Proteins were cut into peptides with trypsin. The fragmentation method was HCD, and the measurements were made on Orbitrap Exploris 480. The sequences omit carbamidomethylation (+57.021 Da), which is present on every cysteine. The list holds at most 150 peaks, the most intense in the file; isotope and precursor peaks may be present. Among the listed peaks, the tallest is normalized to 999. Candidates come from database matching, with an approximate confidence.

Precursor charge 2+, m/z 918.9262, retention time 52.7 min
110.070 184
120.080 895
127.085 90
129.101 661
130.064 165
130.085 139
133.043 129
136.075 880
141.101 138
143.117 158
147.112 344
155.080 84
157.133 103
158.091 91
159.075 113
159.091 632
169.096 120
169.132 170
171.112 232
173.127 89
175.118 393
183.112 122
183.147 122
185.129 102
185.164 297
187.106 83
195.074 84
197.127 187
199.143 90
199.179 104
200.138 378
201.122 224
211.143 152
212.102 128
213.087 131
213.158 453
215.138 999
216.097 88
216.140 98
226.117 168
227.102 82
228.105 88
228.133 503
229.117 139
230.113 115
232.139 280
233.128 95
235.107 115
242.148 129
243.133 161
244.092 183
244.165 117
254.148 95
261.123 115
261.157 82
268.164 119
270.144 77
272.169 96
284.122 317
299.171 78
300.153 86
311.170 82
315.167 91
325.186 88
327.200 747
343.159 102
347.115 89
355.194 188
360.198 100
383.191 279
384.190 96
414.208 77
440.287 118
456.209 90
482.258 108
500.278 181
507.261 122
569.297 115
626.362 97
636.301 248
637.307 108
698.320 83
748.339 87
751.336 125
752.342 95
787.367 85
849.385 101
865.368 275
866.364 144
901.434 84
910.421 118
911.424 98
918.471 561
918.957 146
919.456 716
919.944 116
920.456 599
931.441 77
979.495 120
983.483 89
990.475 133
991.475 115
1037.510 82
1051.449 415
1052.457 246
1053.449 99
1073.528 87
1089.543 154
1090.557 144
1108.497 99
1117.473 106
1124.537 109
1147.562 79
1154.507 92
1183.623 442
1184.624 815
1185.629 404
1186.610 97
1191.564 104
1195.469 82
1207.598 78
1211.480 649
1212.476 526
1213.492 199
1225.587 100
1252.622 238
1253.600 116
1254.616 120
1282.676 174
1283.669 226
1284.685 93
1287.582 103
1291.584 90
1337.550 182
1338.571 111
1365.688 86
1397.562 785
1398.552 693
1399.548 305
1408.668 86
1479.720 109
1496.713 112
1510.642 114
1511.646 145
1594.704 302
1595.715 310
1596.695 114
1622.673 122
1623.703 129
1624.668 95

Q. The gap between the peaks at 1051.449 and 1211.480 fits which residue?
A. The distance between the peaks is 160.031, which fits the residue mass of cysteine (C) with carbamidomethylation, 160.031.

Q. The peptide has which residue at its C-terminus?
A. Arginine, R.

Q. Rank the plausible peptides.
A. VLNIWCWNDEFQGR
How sure: secure

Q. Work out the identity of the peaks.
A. [(120.080, "imm. F"), (133.043, "imm. C(cam)"), (158.091, "y1-NH3"), (159.091, "imm. W"), (175.118, "y1"), (185.164, "a2"), (213.158, "b2"), (232.139, "y2"), (327.200, "b3"), (360.198, "y3"), (414.208, "internal NIW"), (440.287, "b4"), (507.261, "y4"), (626.362, "b5"), (636.301, "y5"), (637.307, "y5 13C"), (751.336, "y6"), (752.342, "y6 13C"), (865.368, "y7"), (866.364, "y7 13C"), (910.421, "prec-NH3(2+)"), (1051.449, "y8"), (1052.457, "y8 13C"), (1211.480, "y9"), (1212.476, "y9 13C"), (1397.562, "y10"), (1510.642, "y11"), (1511.646, "y11 13C"), (1624.668, "y12")]

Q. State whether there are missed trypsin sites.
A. None were missed.

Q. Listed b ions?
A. b2, b3, b4 and b5.

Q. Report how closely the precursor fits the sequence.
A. Theoretical m/z 918.9279; mass error -1.9 ppm.